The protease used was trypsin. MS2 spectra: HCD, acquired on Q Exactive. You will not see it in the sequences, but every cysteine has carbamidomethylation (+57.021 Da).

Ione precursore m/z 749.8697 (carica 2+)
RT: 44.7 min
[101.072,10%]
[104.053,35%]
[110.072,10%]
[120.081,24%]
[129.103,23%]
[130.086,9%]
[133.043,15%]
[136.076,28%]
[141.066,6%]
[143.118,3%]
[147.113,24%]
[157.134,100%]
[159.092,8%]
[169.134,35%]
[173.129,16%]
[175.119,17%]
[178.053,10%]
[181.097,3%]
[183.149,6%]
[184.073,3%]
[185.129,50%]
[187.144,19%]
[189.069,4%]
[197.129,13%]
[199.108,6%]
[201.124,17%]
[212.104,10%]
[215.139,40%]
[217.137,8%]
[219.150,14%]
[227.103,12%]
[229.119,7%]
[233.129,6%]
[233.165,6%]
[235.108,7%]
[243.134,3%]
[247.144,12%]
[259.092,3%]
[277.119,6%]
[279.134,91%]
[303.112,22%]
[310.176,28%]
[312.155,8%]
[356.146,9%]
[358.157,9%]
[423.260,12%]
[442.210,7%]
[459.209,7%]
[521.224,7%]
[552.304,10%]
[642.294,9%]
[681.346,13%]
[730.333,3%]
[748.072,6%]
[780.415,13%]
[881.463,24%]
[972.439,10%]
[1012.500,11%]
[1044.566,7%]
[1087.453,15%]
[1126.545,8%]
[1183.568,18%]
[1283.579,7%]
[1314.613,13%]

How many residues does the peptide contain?
13 amino acid residues.

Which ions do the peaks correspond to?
{"y1": 147.113, "y2": 310.176, "y3": 423.260, "y4": 552.304, "y5": 681.346, "y6": 780.415, "y7": 881.463, "y8": 1012.500, "y9": 1126.545, "y10": 1183.568, "y11": 1314.613, "b2": 185.129, "y1-H2O": 129.103, "y1-NH3": 130.086, "a2": 157.134, "MGN internal": 303.112, "TVEE internal": 459.209, "M immonium": 104.053, "Y immonium": 136.076}

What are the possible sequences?
AIMGNMTVEEIYK (0.99)

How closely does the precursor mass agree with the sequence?
With a calculated m/z of 749.8676, the error comes to +2.7 ppm.

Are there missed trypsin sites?
None.

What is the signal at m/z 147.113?
m/z 147.113 corresponds to y1, i.e. the last residue (K), charge 1+.

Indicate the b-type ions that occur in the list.
b2.